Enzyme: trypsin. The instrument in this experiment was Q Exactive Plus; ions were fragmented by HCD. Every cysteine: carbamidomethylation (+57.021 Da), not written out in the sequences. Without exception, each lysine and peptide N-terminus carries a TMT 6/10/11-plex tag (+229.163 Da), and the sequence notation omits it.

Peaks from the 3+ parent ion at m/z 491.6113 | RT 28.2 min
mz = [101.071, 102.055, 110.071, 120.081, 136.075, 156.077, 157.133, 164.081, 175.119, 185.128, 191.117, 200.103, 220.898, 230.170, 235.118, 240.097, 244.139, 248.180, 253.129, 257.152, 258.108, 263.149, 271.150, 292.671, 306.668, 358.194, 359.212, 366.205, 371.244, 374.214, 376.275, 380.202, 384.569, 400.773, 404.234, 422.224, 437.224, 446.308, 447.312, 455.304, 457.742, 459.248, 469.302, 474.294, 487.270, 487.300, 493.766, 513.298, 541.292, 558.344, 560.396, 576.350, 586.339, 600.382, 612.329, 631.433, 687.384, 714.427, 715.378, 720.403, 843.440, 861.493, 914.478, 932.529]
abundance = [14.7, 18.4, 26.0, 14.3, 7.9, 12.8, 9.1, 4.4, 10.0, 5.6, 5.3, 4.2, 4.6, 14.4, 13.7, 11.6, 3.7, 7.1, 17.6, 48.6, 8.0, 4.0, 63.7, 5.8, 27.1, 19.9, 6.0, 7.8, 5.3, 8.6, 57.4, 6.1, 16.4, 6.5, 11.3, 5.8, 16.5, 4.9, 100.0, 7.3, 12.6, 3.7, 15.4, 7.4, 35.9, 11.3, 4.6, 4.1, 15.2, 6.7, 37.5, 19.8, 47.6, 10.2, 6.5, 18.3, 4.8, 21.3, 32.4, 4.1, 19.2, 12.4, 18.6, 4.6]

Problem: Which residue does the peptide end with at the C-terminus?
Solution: It is arginine (R).

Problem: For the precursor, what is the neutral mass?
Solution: The calculation (m/z − 1.00728) × 3 returns 1471.812 Da.

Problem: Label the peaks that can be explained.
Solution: y1 +R (175.119) | y3 +QA (374.214) | y4 +L (487.300) | y5 +L (600.382) | y6 +N (714.427) | y7 +F (861.493) | y8 +A (932.529) | b2 +SS (404.234) | b3 +H (541.292) | b3 2+ (271.150) | b4 +A (612.329) | b4 2+ (306.668) | b5 2+ +F (380.202) | b6 2+ +N (437.224) | b7 2+ +L (493.766) | a3 (513.298) | immonium Q (101.071) | immonium H (110.071) | immonium F (120.081) | intact tag (230.170)

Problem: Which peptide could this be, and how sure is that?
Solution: SSHAFNLLQAR (prob. 99%)

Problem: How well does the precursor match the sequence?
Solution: Theoretical m/z 491.6106; mass error +1.5 ppm.

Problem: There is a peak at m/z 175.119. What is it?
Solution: Identity of m/z 175.119: y1 - the last residue (R), charge 1+.